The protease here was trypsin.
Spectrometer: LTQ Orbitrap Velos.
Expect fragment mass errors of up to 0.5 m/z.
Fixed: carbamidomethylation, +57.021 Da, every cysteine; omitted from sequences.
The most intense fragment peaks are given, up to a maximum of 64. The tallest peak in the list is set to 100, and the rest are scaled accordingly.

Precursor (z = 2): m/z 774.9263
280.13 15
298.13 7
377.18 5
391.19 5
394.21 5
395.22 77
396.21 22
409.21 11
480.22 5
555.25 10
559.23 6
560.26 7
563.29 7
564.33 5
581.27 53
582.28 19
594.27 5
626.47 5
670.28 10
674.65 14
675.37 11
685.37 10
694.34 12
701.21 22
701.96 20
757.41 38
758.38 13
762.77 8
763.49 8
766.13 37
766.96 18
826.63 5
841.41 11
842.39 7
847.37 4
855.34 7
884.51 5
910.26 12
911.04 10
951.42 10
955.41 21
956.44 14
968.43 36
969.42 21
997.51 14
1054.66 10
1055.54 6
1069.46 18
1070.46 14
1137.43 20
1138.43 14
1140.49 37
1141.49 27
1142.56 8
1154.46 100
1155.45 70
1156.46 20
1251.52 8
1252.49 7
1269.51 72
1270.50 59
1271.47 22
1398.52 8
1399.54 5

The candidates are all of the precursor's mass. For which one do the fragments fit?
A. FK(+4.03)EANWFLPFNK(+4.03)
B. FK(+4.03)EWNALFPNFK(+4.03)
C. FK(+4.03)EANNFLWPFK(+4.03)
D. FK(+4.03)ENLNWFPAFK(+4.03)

C
Counting the matched b and y ions gives 12 for A, 11 for B, 20 for C and 9 for D.

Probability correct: 99%
Annotation:
280.13  b2
298.13  y2
377.18  y3-18
391.19  b3-18
395.22  y3
396.21  y3 M+1
409.21  b3
480.22  b4
563.29  y4-18
581.27  y4
582.28  y4 M+1
594.27  b5
694.34  y5
701.21  y11^2
766.13  precursor-18^2
841.41  y6
842.39  y6 M+1
855.34  b7
951.42  b8-17
955.41  y7
956.44  y7 M+1
968.43  b8
969.42  b8 M+1
1069.46  y8
1070.46  y8 M+1
1137.43  b9-17
1138.43  b9-17 M+1
1140.49  y9
1141.49  y9 M+1
1154.46  b9
1155.45  b9 M+1
1269.51  y10
1270.50  y10 M+1
1398.52  b11
1399.54  b11 M+1